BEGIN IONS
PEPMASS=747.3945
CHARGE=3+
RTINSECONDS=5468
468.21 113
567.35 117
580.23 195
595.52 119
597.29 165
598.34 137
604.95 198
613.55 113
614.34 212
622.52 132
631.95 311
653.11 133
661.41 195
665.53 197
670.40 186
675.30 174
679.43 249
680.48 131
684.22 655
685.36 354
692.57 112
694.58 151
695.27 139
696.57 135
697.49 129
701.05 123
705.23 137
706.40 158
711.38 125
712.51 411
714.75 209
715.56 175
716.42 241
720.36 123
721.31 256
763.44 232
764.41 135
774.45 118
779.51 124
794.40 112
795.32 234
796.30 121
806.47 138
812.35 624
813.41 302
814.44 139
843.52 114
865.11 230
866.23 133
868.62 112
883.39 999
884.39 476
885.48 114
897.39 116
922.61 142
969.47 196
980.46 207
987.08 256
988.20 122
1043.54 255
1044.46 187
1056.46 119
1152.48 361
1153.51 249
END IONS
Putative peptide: LGELK(+8.01)EQYSTSLAQSEAELK(+8.01) (prob. 0.99)
Formula: C84[13C]12H158N20[15N]4O36
Mass error: +2.8 ppm
Intensity explained: 39%
Cleavages seen: 11 of 19
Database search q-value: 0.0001
From protein: Microtubule-actin cross-linking factor 1, isoforms 1/2/3/4/5 (MACF1, Q9UPN3)
Residues: 3856-3875
Organism: Homo sapiens
Observed mass: 2239.162 Da
Order taken from the database: L1-Q7, T10-L12
Fragment annotation: y4 468.21 | y5 +E 597.29 | y6 +S 684.22 | y7 +Q 812.35 | y8 +A 883.39 | b7 806.47 | b8 +Y 969.47 | b9 +S 1056.46 | b12^2 +TSL 679.43 | b13^2 +A 714.75 | b17^2 922.61 | b18^2 +E 987.08 | b19^2 +L 1043.54 | y6+i 685.36 | y7+i 813.41 | y8+i 884.39

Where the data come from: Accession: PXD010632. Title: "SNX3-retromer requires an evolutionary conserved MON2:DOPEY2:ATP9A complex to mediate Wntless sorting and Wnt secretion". The biological source of the sample is Homo sapiens. The proteins had been digested by trypsin. Run on LTQ Orbitrap Velos, fragmented with CID. The fragment scans are low resolution (about ±0.5 m/z).